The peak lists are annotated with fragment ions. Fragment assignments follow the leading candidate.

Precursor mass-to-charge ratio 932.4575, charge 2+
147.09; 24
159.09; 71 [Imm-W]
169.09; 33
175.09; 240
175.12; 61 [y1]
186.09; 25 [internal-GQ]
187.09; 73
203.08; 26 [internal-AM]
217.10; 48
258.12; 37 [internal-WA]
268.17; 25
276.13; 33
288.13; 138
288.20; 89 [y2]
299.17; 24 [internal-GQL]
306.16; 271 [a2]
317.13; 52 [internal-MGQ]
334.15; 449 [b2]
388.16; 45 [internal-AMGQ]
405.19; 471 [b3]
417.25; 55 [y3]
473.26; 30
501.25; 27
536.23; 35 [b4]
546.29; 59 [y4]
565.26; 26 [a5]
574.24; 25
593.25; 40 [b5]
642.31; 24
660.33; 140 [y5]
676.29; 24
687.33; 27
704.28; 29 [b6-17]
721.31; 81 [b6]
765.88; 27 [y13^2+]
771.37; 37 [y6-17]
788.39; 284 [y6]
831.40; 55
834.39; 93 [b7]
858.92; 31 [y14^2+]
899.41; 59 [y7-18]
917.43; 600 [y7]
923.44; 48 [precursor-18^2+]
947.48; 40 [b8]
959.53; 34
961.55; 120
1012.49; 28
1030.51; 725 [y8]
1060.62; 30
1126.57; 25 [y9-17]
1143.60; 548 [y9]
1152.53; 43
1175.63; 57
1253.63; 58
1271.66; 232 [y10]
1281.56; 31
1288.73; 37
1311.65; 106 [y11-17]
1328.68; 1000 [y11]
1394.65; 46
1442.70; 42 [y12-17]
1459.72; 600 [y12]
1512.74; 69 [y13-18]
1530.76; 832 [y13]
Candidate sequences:
- FWAMGQLLEQNEELR - high, 99%
Modifications: none
Precursor error: +1.0 ppm
Share of listed intensity explained: 85%
Bond coverage: 14 of 14
Order not shown by the fragments: none

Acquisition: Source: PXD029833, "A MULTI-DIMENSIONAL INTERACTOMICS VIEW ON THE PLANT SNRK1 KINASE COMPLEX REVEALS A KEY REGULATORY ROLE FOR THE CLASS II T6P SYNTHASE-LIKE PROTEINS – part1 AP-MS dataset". The sample was obtained from Arabidopsis thaliana. Digestion protease: trypsin.